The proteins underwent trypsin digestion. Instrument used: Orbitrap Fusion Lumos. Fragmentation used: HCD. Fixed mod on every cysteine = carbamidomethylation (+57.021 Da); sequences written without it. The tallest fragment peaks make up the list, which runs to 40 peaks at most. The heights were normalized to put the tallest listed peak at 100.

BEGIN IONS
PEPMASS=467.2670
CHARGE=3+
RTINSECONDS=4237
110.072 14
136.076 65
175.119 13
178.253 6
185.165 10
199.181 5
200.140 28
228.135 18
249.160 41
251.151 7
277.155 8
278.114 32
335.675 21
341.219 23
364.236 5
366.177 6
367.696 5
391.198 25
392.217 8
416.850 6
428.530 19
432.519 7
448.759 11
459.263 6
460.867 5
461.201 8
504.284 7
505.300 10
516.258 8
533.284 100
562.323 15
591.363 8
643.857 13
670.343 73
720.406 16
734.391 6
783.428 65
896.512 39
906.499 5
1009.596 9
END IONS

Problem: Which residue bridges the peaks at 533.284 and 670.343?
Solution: Subtraction gives 137.059, which matches the residue mass of histidine (H) (137.059).

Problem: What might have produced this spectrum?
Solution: IYNLLLHPNFR
Confidence: 0.99

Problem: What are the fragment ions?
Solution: {"110.07": "imm(H)", "136.08": "imm(Y)", "175.12": "y1", "200.14": "internal-NL-CO", "228.14": "internal-NL", "249.16": "a2", "251.15": "internal-LH", "277.16": "b2", "278.11": "internal-YN", "335.68": "y5^2", "341.22": "internal-NLL", "364.24": "internal-LLH", "391.20": "b3", "392.22": "y6^2", "448.76": "y7^2", "504.28": "b4", "505.30": "y8^2", "516.26": "y4-NH3", "533.28": "y4", "562.32": "y9^2", "643.86": "y10^2", "670.34": "y5", "783.43": "y6", "896.51": "y7", "1009.60": "y8"}

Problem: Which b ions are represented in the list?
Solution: b2, b3 and b4.

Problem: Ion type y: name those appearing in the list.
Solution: y1, y4, y5, y6, y7, y8, y9 and y10.

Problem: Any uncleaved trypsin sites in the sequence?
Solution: There are none.

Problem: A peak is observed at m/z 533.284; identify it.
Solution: Identity of m/z 533.284: y4 - the last 4 residues (PNFR), charge 1+.